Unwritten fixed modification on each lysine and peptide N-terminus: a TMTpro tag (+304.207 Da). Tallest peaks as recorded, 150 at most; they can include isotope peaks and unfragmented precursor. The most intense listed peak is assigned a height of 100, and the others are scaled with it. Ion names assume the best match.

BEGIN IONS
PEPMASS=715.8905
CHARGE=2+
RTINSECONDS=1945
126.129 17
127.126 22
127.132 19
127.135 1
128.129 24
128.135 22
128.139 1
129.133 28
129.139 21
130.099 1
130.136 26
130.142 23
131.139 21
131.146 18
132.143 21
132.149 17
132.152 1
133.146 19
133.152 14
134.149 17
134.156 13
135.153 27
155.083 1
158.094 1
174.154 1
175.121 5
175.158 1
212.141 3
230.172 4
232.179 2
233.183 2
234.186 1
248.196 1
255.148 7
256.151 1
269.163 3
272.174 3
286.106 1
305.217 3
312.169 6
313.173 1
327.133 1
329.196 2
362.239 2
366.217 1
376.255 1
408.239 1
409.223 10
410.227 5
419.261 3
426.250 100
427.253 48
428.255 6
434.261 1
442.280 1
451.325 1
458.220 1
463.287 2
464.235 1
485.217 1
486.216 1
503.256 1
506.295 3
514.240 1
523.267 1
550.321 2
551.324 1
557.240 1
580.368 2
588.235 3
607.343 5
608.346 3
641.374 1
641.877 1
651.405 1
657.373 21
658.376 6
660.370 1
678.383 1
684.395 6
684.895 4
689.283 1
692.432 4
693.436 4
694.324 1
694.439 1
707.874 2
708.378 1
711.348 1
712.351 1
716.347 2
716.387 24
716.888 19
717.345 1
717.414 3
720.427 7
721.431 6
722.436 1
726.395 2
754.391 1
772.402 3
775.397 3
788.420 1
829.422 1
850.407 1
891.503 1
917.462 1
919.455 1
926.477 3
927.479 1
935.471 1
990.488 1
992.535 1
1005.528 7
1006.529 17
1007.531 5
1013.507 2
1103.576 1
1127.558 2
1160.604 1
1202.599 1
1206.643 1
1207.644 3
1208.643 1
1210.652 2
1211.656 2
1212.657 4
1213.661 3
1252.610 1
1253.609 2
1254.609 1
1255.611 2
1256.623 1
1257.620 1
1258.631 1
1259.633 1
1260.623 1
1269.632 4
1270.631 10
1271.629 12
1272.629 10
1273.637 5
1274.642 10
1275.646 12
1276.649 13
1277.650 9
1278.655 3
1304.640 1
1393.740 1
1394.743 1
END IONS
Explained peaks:
175.121 → y1
272.174 → y2
329.196 → y3
442.280 → y4
657.373 → y7
419.261 → b1
506.295 → b2
660.370 → b4
158.094 → y1-NH3
255.148 → y2-NH3
312.169 → y3-NH3
754.391 → y8-NH3
305.217 → cleaved tag
126.129 → reporter ion
127.126 → reporter ion
127.132 → reporter ion
127.135 → reporter ion
128.129 → reporter ion
128.135 → reporter ion
128.139 → reporter ion
129.133 → reporter ion
129.139 → reporter ion
130.136 → reporter ion
130.142 → reporter ion
131.139 → reporter ion
131.146 → reporter ion
132.143 → reporter ion
132.149 → reporter ion
132.152 → reporter ion
133.146 → reporter ion
133.152 → reporter ion
134.149 → reporter ion
134.156 → reporter ion
135.153 → reporter ion
256.151 → y2-NH3 13C
313.173 → y3-NH3 13C
658.376 → y7 13C
Peptide matches:
1) NSPGNGSALGPR (0.90)
Calculated mass: 1429.7598 Da
Error: +4.6 ppm
Taxon: Mus musculus

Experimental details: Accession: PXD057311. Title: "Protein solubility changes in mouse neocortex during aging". Material from Mus musculus was analysed. The sample: run type: fraction series; material: neocortex; fraction: basic pH fraction 42. The digestion used trypsin. How were the spectra acquired? On Orbitrap Exploris 480, using HCD.